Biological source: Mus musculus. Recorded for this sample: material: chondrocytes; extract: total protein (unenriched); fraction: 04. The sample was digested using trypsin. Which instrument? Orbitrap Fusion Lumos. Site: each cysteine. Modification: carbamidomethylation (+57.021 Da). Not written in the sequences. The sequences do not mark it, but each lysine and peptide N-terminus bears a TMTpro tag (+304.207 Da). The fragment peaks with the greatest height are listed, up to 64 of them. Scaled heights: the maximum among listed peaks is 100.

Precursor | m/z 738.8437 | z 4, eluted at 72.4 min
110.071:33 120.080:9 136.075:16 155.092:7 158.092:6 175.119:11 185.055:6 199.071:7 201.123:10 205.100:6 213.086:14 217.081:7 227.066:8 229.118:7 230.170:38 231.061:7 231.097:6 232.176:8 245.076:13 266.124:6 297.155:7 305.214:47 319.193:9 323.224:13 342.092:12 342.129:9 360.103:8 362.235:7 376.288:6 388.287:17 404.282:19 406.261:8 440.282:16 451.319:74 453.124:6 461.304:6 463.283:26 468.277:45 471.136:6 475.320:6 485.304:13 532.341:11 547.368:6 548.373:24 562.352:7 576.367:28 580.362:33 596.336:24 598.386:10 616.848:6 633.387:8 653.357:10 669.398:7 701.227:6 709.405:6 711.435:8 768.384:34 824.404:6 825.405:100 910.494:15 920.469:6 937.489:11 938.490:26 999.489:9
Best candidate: YQGDGIVEDDEETMENNEEK (secure)
Monoisotopic mass: 2951.3475 Da; Mass error: -0.6 ppm; Bond coverage: 10 of 19; Observed mass: 2951.346 Da; Stretches of unproven order: V7-E15
Peaks accounted for: 136.075 -> immonium Y | 201.123 -> internal-VE-CO | 213.086 -> internal-ET-H2O | 217.081 -> internal-ED-CO | 227.066 -> internal-ED-H2O | 229.118 -> internal-VE | 231.061 -> internal-DD | 231.097 -> internal-ET | 245.076 -> internal-ED | 305.214 -> intact tag | 342.092 -> internal-EDD-H2O | 360.103 -> internal-EDD | 440.282 -> a1 | 451.319 -> y1 | 468.277 -> b1 | 562.352 -> y2-H2O | 580.362 -> y2 | 596.336 -> b2 | 653.357 -> b3 | 709.405 -> y3 | 768.384 -> b4 | 825.405 -> b5 | 910.494 -> a6 | 937.489 -> y5 | 938.490 -> b6